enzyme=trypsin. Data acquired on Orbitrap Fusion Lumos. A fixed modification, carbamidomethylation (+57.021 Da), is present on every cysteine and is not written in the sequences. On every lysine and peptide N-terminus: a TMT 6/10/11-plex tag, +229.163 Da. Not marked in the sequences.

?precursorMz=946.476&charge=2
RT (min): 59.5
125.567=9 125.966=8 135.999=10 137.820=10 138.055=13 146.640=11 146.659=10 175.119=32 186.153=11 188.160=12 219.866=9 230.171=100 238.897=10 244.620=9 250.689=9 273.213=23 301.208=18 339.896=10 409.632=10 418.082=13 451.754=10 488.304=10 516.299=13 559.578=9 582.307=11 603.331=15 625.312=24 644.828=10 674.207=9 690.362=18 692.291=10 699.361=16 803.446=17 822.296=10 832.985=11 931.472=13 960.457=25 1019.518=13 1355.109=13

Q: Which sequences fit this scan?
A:
1. ASQSSLESSSGPPCIR (confidence 99%)

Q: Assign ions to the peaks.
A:
y1 175.119
intact tag 230.171
a1 273.213
b1 301.208
a3 488.304
b3 516.299
b4 603.331
y5-NH3 625.312
b5 690.362
y6 699.361
b6 803.446
y9 960.457
b8 1019.518

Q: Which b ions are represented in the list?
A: b1, b3, b4, b5, b6 and b8.